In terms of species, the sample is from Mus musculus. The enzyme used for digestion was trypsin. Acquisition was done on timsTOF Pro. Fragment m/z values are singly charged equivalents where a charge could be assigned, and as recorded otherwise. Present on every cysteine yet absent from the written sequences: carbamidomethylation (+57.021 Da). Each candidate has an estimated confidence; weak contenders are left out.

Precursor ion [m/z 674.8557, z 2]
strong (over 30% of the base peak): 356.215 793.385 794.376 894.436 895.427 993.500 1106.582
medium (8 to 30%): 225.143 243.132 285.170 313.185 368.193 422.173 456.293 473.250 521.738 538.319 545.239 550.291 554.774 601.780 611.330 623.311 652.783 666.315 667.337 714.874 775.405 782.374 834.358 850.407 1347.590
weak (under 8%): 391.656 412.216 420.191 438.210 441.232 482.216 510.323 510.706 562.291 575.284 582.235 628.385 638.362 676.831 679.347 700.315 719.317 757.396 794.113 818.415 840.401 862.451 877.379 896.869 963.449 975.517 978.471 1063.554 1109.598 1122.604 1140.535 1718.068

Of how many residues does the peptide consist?
A total of 12 residues.

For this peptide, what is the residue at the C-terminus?
It is arginine (R).

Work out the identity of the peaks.
243.132 (b2), 356.215 (b3), 420.191 (y3-NH3), 538.319 (b5-H2O), 550.291 (y4), 679.347 (y5), 793.385 (y7), 894.436 (y8), 993.500 (y9), 1106.582 (y10)

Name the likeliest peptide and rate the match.
LELVTGGELFDR (0.99)

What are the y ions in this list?
y4, y5, y7, y8, y9 and y10.

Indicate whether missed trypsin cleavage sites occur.
None.

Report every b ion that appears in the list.
b2 and b3.

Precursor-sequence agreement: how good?
m/z (calc) = 674.8590; error = -4.9 ppm.